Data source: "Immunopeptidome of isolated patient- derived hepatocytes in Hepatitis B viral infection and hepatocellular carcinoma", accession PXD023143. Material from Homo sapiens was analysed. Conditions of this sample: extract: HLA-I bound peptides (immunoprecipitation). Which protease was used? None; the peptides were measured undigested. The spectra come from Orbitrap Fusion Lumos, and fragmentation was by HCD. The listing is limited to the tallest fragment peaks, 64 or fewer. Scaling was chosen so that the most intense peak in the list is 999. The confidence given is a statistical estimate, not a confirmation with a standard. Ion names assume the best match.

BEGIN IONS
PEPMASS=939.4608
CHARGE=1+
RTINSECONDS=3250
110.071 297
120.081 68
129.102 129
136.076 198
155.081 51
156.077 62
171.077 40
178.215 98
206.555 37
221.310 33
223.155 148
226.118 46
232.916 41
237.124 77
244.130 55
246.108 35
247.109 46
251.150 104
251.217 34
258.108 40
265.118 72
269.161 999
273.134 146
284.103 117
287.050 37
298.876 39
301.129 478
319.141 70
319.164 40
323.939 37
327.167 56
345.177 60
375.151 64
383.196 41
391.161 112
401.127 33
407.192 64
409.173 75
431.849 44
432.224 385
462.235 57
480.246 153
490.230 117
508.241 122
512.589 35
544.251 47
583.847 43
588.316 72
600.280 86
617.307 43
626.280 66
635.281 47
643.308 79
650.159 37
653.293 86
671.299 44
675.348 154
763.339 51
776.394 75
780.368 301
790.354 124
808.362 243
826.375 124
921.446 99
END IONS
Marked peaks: 269.161 is y2 +HI | 432.224 is y3 +Y | 588.316 is y5 +GV | 675.348 is y6 +S | 776.394 is y7 +T | 265.118 is b2 +YT | 409.173 is b4 +SG | 508.241 is b5 +V | 671.299 is b6 +Y | 808.362 is b7 +H | 251.150 is y2-H2O | 391.161 is b4-H2O | 490.230 is b5-H2O | 653.293 is b6-H2O | 790.354 is b7-H2O | 237.124 is a2 | 480.246 is a5 | 643.308 is a6 | 780.368 is a7 | 921.446 is prec-H2O | 226.118 is int SGV-H2O | 244.130 is int SGV | 246.108 is int TSG | 273.134 is int YH-CO | 301.129 is int YH | 345.177 is int TSGV | 407.192 is int SGVY | 110.071 is imm H | 136.076 is imm Y
Best hit: YTSGVYHI [0.99]
Elemental formula: C44H62N10O13
Theoretical neutral mass: 938.4498 Da
Backbone bonds with an ion: 7 of 7
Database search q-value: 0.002
Protein: Tensin-2 (TNS2, Q63HR2)
Residues: 335-342
Precursor neutral mass: 938.454 Da